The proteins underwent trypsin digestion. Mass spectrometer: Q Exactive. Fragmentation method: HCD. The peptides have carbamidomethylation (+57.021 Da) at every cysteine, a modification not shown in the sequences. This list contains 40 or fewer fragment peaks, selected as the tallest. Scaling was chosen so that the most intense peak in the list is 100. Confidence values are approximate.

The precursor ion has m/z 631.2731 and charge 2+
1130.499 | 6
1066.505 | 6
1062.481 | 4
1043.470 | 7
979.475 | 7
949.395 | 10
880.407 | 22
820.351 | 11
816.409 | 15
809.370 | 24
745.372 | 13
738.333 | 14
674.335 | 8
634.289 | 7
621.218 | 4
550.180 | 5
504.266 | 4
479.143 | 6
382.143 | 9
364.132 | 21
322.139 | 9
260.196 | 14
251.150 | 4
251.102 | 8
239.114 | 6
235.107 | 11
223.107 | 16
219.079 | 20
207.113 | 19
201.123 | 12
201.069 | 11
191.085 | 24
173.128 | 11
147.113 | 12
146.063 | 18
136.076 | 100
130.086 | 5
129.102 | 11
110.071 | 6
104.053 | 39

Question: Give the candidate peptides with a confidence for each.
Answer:
1. MSYAASM[Oxidation]EDIK (prob. 0.99)

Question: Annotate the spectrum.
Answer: 104.053 [immonium M], 129.102 [y1-18], 130.086 [y1-17], 136.076 [immonium Y], 147.113 [y1], 191.085 [a2], 201.069 [b2-18], 207.113 [int YA-28], 219.079 [b2], 223.107 [int SY-28], 235.107 [int YA], 251.102 [int SY], 260.196 [y2], 322.139 [int SYA], 364.132 [b3-18], 382.143 [b3], 479.143 [int SM[Oxidation]ED], 504.266 [y4], 674.335 [y6-64], 738.333 [y6], 745.372 [y7-64], 809.370 [y7], 816.409 [y8-64], 880.407 [y8], 979.475 [y9-64], 1043.470 [y9], 1066.505 [y10-64], 1130.499 [y10]